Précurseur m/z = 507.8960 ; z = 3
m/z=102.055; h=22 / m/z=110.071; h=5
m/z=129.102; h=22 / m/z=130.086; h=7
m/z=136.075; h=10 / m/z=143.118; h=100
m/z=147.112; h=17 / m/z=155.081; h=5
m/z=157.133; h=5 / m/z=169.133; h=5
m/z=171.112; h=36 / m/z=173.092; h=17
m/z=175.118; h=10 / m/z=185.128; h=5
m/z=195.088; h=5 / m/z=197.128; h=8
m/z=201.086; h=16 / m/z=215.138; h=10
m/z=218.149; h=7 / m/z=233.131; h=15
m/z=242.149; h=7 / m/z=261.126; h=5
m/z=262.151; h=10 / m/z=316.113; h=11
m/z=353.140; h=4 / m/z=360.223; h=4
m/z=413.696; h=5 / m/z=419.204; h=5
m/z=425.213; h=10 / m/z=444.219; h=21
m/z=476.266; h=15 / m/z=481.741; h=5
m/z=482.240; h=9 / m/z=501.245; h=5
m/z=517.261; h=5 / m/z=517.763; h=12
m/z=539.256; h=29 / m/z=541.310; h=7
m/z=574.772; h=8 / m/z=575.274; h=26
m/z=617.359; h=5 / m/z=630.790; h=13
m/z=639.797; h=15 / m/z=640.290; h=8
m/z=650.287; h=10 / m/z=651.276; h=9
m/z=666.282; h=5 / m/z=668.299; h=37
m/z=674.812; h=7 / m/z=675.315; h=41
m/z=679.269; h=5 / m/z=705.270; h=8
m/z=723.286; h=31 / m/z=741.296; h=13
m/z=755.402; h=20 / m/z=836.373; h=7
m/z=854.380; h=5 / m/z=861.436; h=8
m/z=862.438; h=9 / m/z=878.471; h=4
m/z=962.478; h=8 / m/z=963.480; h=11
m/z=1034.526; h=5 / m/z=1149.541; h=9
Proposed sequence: ELGHC[Carbamidomethyl]SGIENYSR - near certain, 99%
Molecular formula: C62H96N20O23S | Monoisotopic mass: 1520.6678 Da | Precursor mass error: -1.1 ppm | Share of listed intensity explained: 28% | Bonds covered: 6 of 12 | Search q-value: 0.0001 | Precursor neutral mass: 1520.666 Da
Fragment annotation: 102.06 -> a1, 110.07 -> imm(H), 136.08 -> imm(Y), 175.12 -> y1, 215.14 -> a2, 261.13 -> y4-H2O++, 262.15 -> y2, 419.20 -> b4-H2O, 425.21 -> y3, 539.26 -> y4, 650.29 -> y5-H2O, 651.28 -> y5-NH3, 668.30 -> y5, 723.29 -> b7-H2O, 741.30 -> b7, 836.37 -> b8-H2O, 854.38 -> b8
Likely also present: GLAEDATDEEKAAAK, 3+, precursor 506.91. Ions: 147.11 -> y1, 171.11 -> b2, 218.15 -> y2, 242.15 -> b3, 360.22 -> y4, 617.36 -> y6, 962.48 -> y9

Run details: The protein sample was treated with trypsin for digestion. These are HCD spectra acquired on Orbitrap Exploris 480.